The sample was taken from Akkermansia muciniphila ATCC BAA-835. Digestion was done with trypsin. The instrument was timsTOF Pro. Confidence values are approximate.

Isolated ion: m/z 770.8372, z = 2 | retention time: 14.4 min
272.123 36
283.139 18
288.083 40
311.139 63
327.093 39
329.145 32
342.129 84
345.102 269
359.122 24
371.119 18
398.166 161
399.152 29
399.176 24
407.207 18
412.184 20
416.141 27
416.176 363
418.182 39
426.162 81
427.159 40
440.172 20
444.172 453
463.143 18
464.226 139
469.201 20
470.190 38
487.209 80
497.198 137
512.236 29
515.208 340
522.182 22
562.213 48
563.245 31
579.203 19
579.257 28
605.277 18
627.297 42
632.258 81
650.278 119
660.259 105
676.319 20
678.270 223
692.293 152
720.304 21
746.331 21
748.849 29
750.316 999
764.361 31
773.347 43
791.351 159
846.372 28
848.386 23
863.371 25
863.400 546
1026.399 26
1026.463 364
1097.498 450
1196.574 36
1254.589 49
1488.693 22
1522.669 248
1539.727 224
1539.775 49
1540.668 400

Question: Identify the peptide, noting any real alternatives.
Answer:
1. DGDGVAYLGNDGTMR (0.98)

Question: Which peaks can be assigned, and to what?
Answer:
mz,ion
407.207,y3 +TMR
464.226,y4 +G
579.257,y5 +D
750.316,y7 +GN
863.400,y8 +L
1026.463,y9 +Y
1097.498,y10 +A
1196.574,y11 +V
627.297,y12^2 +G
288.083,b3 +DGD
345.102,b4 +G
444.172,b5 +V
515.208,b6 +A
678.270,b7 +Y
791.351,b8 +L
846.372,y8-NH3
327.093,b4-H2O
426.162,b5-H2O
497.198,b6-H2O
660.259,b7-H2O
773.347,b8-H2O
416.176,a5
487.209,a6
650.278,a7
1540.668,precursor
272.123,DGV internal
329.145,GDGV internal

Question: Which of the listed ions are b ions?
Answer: b3, b4, b5, b6, b7 and b8.

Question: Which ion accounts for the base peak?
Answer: m/z 750.316: y7, the last 7 residues (GNDGTMR), charge 1+.

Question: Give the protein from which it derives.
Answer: Peptidase M60 domain-containing protein (Amuc_0627, B2UPI7), residues 292 to 306.